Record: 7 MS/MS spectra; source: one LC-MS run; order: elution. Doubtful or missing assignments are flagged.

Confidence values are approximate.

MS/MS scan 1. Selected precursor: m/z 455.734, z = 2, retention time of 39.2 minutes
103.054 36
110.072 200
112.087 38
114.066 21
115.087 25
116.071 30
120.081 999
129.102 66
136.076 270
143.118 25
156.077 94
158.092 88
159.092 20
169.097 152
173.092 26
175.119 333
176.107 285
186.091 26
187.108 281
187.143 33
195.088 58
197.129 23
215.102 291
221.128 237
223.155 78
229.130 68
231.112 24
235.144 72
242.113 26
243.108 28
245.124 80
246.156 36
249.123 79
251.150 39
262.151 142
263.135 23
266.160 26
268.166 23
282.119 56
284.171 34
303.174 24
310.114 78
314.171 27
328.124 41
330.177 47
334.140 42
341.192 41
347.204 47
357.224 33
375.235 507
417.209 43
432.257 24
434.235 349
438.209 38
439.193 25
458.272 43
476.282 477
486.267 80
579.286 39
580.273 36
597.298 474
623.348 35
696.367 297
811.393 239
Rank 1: VDVYSTAR
Certainty: 99%
Other contenders: none found
Elemental formula: C39H63N11O14 | Theoretical neutral mass: 909.4556 Da
What each peak is:
103.054 36 n/a
110.072 200 n/a
112.087 38 imm R-NH3
114.066 21 n/a
115.087 25 n/a
116.071 30 n/a
120.081 999 n/a
129.102 66 n/a
136.076 270 imm Y
143.118 25 n/a
156.077 94 n/a
158.092 88 y1-NH3
159.092 20 n/a
169.097 152 n/a
173.092 26 n/a
175.119 333 y1
176.107 285 n/a
186.091 26 n/a
187.108 281 a2
187.143 33 n/a
195.088 58 n/a
197.129 23 n/a
215.102 291 b2
221.128 237 n/a
223.155 78 n/a
229.130 68 y2-NH3
231.112 24 n/a
235.144 72 n/a
242.113 26 n/a
243.108 28 n/a
245.124 80 n/a
246.156 36 y2
249.123 79 n/a
251.150 39 n/a
262.151 142 n/a
263.135 23 n/a
266.160 26 n/a
268.166 23 n/a
282.119 56 n/a
284.171 34 n/a
303.174 24 n/a
310.114 78 n/a
314.171 27 b3
328.124 41 n/a
330.177 47 y3-NH3
334.140 42 n/a
341.192 41 n/a
347.204 47 y3
357.224 33 n/a
375.235 507 n/a
417.209 43 y4-NH3
432.257 24 n/a
434.235 349 y4
438.209 38 n/a
439.193 25 n/a
458.272 43 n/a
476.282 477 n/a
486.267 80 n/a
579.286 39 y5-H2O
580.273 36 y5-NH3
597.298 474 y5
623.348 35 n/a
696.367 297 y6
811.393 239 y7

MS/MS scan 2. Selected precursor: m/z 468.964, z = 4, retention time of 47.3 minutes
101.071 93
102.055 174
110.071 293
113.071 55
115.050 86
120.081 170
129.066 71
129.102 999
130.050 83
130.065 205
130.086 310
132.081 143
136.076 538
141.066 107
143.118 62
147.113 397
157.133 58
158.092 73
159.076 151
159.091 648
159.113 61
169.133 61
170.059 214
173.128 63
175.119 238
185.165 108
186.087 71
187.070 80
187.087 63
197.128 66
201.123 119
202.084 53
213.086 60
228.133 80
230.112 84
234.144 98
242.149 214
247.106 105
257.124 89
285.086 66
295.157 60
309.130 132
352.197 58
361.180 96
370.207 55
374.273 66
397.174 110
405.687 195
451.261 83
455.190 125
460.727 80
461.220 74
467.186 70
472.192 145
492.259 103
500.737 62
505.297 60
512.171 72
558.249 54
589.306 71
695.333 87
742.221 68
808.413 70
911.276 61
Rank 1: GGETGAVWDDGSHDDVKK
Certainty: 85%
Other contenders: none found
Elemental formula: C78H117N23O31 | Theoretical neutral mass: 1871.8286 Da
What each peak is:
101.071 93 n/a
102.055 174 imm E
110.071 293 imm H
113.071 55 n/a
115.050 86 b2
120.081 170 n/a
129.066 71 n/a
129.102 999 y1-H2O
130.050 83 n/a
130.065 205 n/a
130.086 310 y1-NH3
132.081 143 n/a
136.076 538 n/a
141.066 107 n/a
143.118 62 n/a
147.113 397 y1
157.133 58 n/a
158.092 73 n/a
159.076 151 n/a
159.091 648 imm W
159.113 61 n/a
169.133 61 n/a
170.059 214 n/a
173.128 63 n/a
175.119 238 n/a
185.165 108 n/a
186.087 71 n/a
187.070 80 n/a
187.087 63 n/a
197.128 66 n/a
201.123 119 n/a
202.084 53 n/a
213.086 60 n/a
228.133 80 int(GAV)
230.112 84 int(TGA)
234.144 98 n/a
242.149 214 n/a
247.106 105 n/a
257.124 89 n/a
285.086 66 n/a
295.157 60 n/a
309.130 132 n/a
352.197 58 n/a
361.180 96 n/a
370.207 55 n/a
374.273 66 y3
397.174 110 n/a
405.687 195 n/a
451.261 83 n/a
455.190 125 b6-H2O
460.727 80 n/a
461.220 74 n/a
467.186 70 int(HDDV)
472.192 145 n/a
492.259 103 n/a
500.737 62 y9^2
505.297 60 n/a
512.171 72 n/a
558.249 54 y10^2
589.306 71 n/a
695.333 87 n/a
742.221 68 n/a
808.413 70 n/a
911.276 61 n/a

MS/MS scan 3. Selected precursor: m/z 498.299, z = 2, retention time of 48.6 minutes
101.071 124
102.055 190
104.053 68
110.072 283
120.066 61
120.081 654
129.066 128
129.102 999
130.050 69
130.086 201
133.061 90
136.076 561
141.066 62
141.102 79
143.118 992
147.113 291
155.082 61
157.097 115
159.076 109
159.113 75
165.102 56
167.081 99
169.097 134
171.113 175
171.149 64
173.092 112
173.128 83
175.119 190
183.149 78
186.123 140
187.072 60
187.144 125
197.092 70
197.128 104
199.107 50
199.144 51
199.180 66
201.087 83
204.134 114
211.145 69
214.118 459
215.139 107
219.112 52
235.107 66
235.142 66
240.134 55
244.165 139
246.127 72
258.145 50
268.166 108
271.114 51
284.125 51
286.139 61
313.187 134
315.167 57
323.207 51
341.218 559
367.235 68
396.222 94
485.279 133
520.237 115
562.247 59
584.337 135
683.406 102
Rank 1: VNVVVGSPPK
Certainty: 99%
Other contenders: none found
Elemental formula: C45H78N12O13 | Theoretical neutral mass: 994.5811 Da
What each peak is:
101.071 124 n/a
102.055 190 n/a
104.053 68 n/a
110.072 283 n/a
120.066 61 n/a
120.081 654 n/a
129.066 128 n/a
129.102 999 y1-H2O
130.050 69 n/a
130.086 201 y1-NH3
133.061 90 n/a
136.076 561 n/a
141.066 62 n/a
141.102 79 n/a
143.118 992 n/a
147.113 291 y1
155.082 61 n/a
157.097 115 n/a
159.076 109 n/a
159.113 75 n/a
165.102 56 n/a
167.081 99 n/a
169.097 134 n/a
171.113 175 n/a
171.149 64 n/a
173.092 112 n/a
173.128 83 n/a
175.119 190 n/a
183.149 78 n/a
186.123 140 a2
187.072 60 n/a
187.144 125 n/a
197.092 70 b2-NH3
197.128 104 n/a
199.107 50 n/a
199.144 51 n/a
199.180 66 n/a
201.087 83 n/a
204.134 114 n/a
211.145 69 n/a
214.118 459 b2
215.139 107 n/a
219.112 52 n/a
235.107 66 n/a
235.142 66 n/a
240.134 55 n/a
244.165 139 y2
246.127 72 n/a
258.145 50 n/a
268.166 108 n/a
271.114 51 n/a
284.125 51 n/a
286.139 61 n/a
313.187 134 b3
315.167 57 n/a
323.207 51 y3-H2O
341.218 559 y3
367.235 68 n/a
396.222 94 n/a
485.279 133 n/a
520.237 115 n/a
562.247 59 n/a
584.337 135 y6
683.406 102 y7

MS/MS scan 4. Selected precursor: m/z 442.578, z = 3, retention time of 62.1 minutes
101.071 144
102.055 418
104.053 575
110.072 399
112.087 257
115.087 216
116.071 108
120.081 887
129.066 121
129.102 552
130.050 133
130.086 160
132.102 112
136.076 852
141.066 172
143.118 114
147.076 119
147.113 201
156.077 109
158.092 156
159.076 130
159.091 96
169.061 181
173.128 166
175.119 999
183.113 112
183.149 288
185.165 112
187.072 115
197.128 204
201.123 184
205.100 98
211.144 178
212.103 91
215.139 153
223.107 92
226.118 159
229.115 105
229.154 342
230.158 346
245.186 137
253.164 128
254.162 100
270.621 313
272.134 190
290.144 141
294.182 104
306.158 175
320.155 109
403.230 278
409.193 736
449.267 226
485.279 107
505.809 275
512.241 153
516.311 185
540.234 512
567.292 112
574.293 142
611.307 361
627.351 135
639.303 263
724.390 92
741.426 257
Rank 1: EGELRPQLLDR
Certainty: 99%
Other contenders: none found
Elemental formula: C56H96N18O19 | Theoretical neutral mass: 1324.7099 Da
What each peak is:
101.071 144 imm Q
102.055 418 a1
104.053 575 n/a
110.072 399 n/a
112.087 257 imm R-NH3
115.087 216 n/a
116.071 108 n/a
120.081 887 n/a
129.066 121 n/a
129.102 552 n/a
130.050 133 n/a
130.086 160 n/a
132.102 112 n/a
136.076 852 n/a
141.066 172 n/a
143.118 114 n/a
147.076 119 n/a
147.113 201 n/a
156.077 109 n/a
158.092 156 y1-NH3
159.076 130 a2
159.091 96 n/a
169.061 181 b2-H2O
173.128 166 n/a
175.119 999 y1
183.113 112 n/a
183.149 288 n/a
185.165 112 n/a
187.072 115 b2
197.128 204 n/a
201.123 184 n/a
205.100 98 n/a
211.144 178 n/a
212.103 91 n/a
215.139 153 n/a
223.107 92 n/a
226.118 159 n/a
229.115 105 n/a
229.154 342 n/a
230.158 346 n/a
245.186 137 n/a
253.164 128 n/a
254.162 100 n/a
270.621 313 n/a
272.134 190 y2-H2O
290.144 141 y2
294.182 104 n/a
306.158 175 n/a
320.155 109 n/a
403.230 278 y3
409.193 736 n/a
449.267 226 y7^2
485.279 107 n/a
505.809 275 y8^2
512.241 153 n/a
516.311 185 y4
540.234 512 n/a
567.292 112 b5-H2O
574.293 142 n/a
611.307 361 n/a
627.351 135 y5-NH3
639.303 263 n/a
724.390 92 n/a
741.426 257 y6

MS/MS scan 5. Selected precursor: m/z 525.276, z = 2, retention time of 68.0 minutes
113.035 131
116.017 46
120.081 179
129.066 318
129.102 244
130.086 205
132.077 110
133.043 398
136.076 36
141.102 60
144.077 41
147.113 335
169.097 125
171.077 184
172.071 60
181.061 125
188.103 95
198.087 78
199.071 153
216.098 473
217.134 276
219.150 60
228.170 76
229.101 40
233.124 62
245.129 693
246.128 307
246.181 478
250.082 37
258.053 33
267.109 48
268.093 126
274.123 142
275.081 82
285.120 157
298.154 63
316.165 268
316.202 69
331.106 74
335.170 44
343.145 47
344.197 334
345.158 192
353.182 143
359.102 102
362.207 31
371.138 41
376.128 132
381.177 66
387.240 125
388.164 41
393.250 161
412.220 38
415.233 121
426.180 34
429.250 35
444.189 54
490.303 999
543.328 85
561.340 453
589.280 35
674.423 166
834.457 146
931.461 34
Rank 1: TNC[Carbamidomethyl]LAPFVK
Certainty: 99%
Other contenders: none found
Elemental formula: C47H76N12O13S | Theoretical neutral mass: 1048.5376 Da
What each peak is:
113.035 131 n/a
116.017 46 n/a
120.081 179 imm F
129.066 318 n/a
129.102 244 y1-H2O
130.086 205 y1-NH3
132.077 110 n/a
133.043 398 imm C(cam)
136.076 36 n/a
141.102 60 int(AP-CO)
144.077 41 n/a
147.113 335 y1
169.097 125 int(AP)
171.077 184 n/a
172.071 60 n/a
181.061 125 n/a
188.103 95 a2
198.087 78 b2-H2O
199.071 153 b2-NH3
216.098 473 b2
217.134 276 int(PF-CO)
219.150 60 n/a
228.170 76 y2-H2O
229.101 40 n/a
233.124 62 n/a
245.129 693 int(PF)
246.128 307 int(C[Carbamidomethyl]L-CO)
246.181 478 y2
250.082 37 n/a
258.053 33 n/a
267.109 48 n/a
268.093 126 n/a
274.123 142 int(C[Carbamidomethyl]L)
275.081 82 int(NC[Carbamidomethyl])
285.120 157 n/a
298.154 63 n/a
316.165 268 int(APF)
316.202 69 n/a
331.106 74 n/a
335.170 44 n/a
343.145 47 n/a
344.197 334 int(PFV)
345.158 192 int(C[Carbamidomethyl]LA)
353.182 143 n/a
359.102 102 b3-NH3
362.207 31 n/a
371.138 41 n/a
376.128 132 b3
381.177 66 n/a
387.240 125 n/a
388.164 41 int(NC[Carbamidomethyl]L)
393.250 161 y3
412.220 38 n/a
415.233 121 int(APFV)
426.180 34 n/a
429.250 35 int(LAPF)
444.189 54 n/a
490.303 999 y4
543.328 85 n/a
561.340 453 y5
589.280 35 n/a
674.423 166 y6
834.457 146 y7
931.461 34 n/a

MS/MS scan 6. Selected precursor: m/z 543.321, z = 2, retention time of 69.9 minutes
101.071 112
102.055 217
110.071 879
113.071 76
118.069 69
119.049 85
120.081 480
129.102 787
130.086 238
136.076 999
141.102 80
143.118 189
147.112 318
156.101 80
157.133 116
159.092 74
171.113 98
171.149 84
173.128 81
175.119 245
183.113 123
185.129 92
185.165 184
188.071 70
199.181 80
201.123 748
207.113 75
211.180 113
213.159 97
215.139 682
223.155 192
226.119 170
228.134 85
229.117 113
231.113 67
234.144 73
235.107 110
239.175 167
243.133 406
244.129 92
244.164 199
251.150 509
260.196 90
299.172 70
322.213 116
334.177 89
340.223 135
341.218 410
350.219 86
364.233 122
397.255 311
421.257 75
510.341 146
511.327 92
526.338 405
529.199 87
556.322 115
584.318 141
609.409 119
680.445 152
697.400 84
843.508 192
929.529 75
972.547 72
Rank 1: IEYAVLHLK
Certainty: 99%
Other contenders: none found
Elemental formula: C52H84N12O13 | Theoretical neutral mass: 1084.6281 Da
What each peak is:
101.071 112 n/a
102.055 217 imm E
110.071 879 imm H
113.071 76 n/a
118.069 69 n/a
119.049 85 n/a
120.081 480 n/a
129.102 787 y1-H2O
130.086 238 y1-NH3
136.076 999 imm Y
141.102 80 n/a
143.118 189 n/a
147.112 318 y1
156.101 80 n/a
157.133 116 n/a
159.092 74 n/a
171.113 98 n/a
171.149 84 n/a
173.128 81 n/a
175.119 245 n/a
183.113 123 n/a
185.129 92 n/a
185.165 184 n/a
188.071 70 n/a
199.181 80 n/a
201.123 748 n/a
207.113 75 n/a
211.180 113 n/a
213.159 97 n/a
215.139 682 a2
223.155 192 n/a
226.119 170 n/a
228.134 85 n/a
229.117 113 n/a
231.113 67 n/a
234.144 73 n/a
235.107 110 n/a
239.175 167 n/a
243.133 406 b2
244.129 92 n/a
244.164 199 n/a
251.150 509 n/a
260.196 90 y2
299.172 70 n/a
322.213 116 n/a
334.177 89 int(YAV)
340.223 135 n/a
341.218 410 n/a
350.219 86 int(VLH)
364.233 122 int(LHL)
397.255 311 y3
421.257 75 int(AVLH)
510.341 146 y4
511.327 92 n/a
526.338 405 n/a
529.199 87 n/a
556.322 115 n/a
584.318 141 n/a
609.409 119 y5
680.445 152 y6
697.400 84 n/a
843.508 192 y7
929.529 75 n/a
972.547 72 y8

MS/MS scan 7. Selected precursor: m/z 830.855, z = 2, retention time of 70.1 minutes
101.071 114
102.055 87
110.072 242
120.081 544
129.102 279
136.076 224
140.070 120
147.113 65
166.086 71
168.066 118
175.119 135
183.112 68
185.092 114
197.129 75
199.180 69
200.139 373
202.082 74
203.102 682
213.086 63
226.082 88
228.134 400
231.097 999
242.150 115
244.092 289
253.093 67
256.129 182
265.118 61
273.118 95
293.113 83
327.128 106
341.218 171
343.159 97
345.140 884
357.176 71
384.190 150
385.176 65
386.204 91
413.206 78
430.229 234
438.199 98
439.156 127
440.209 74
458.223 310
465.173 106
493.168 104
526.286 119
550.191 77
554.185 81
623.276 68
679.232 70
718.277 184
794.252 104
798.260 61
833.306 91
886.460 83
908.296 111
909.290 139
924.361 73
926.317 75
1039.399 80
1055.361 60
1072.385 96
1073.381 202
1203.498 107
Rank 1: TENLIQEDHGEDNF
Certainty: 80%
Other contenders: none found
What each peak is:
101.071 114 imm Q
102.055 87 imm E
110.072 242 imm H
120.081 544 imm F
129.102 279 n/a
136.076 224 n/a
140.070 120 n/a
147.113 65 n/a
166.086 71 y1
168.066 118 n/a
175.119 135 n/a
183.112 68 n/a
185.092 114 n/a
197.129 75 n/a
199.180 69 n/a
200.139 373 int(NL-CO)
202.082 74 n/a
203.102 682 a2
213.086 63 b2-H2O
226.082 88 int(EN-H2O)
228.134 400 int(NL)
231.097 999 b2
242.150 115 int(IQ)
244.092 289 int(EN)
253.093 67 int(DH)
256.129 182 n/a
265.118 61 n/a
273.118 95 n/a
293.113 83 n/a
327.128 106 b3-H2O
341.218 171 int(NLI)
343.159 97 n/a
345.140 884 b3
357.176 71 int(ENL)
384.190 150 n/a
385.176 65 n/a
386.204 91 n/a
413.206 78 n/a
430.229 234 a4
438.199 98 n/a
439.156 127 int(EDHG)
440.209 74 b4-H2O
458.223 310 b4
465.173 106 n/a
493.168 104 n/a
526.286 119 n/a
550.191 77 n/a
554.185 81 n/a
623.276 68 n/a
679.232 70 n/a
718.277 184 y6
794.252 104 n/a
798.260 61 n/a
833.306 91 y7
886.460 83 n/a
908.296 111 n/a
909.290 139 n/a
924.361 73 n/a
926.317 75 n/a
1039.399 80 n/a
1055.361 60 n/a
1072.385 96 n/a
1073.381 202 y9-NH3
1203.498 107 y10

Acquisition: Organism: Arabidopsis thaliana. Conditions of this sample: genotype: FER-GFP transgenic; treatment: FER-GFP pull-down. The protease used was trypsin. Peptides were fragmented with HCD and the spectra were recorded on Q Exactive Plus.